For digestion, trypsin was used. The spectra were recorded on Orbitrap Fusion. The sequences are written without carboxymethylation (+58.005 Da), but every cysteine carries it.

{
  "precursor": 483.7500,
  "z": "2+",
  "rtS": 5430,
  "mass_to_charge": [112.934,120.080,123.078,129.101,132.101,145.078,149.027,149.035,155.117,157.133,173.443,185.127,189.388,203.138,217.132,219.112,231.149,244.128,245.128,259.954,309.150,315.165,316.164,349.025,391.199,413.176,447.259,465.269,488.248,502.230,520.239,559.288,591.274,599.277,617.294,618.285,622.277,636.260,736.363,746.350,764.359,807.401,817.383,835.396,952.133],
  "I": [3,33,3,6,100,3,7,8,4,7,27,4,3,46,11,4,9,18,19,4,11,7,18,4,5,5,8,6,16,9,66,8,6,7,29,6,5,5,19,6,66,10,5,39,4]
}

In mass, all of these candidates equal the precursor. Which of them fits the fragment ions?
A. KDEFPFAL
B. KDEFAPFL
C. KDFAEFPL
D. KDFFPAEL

Choice A, KDEFPFAL. Series b and y, matched ions: 9 for A, 6 for B, 5 for C and 4 for D.

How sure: high
Labelled peaks: [(132.10, "y1"), (203.14, "y2"), (447.26, "y4"), (244.13, "b2"), (520.24, "b4"), (617.29, "b5"), (309.15, "b5²⁺"), (764.36, "b6"), (835.40, "b7"), (185.13, "y2-H2O"), (502.23, "b4-H2O"), (599.28, "b5-H2O"), (746.35, "b6-H2O"), (817.38, "b7-H2O"), (736.36, "a6"), (807.40, "a7"), (217.13, "int. FP-CO"), (219.11, "int. FA"), (245.13, "int. FP"), (316.16, "int. PFA"), (120.08, "Imm-F")]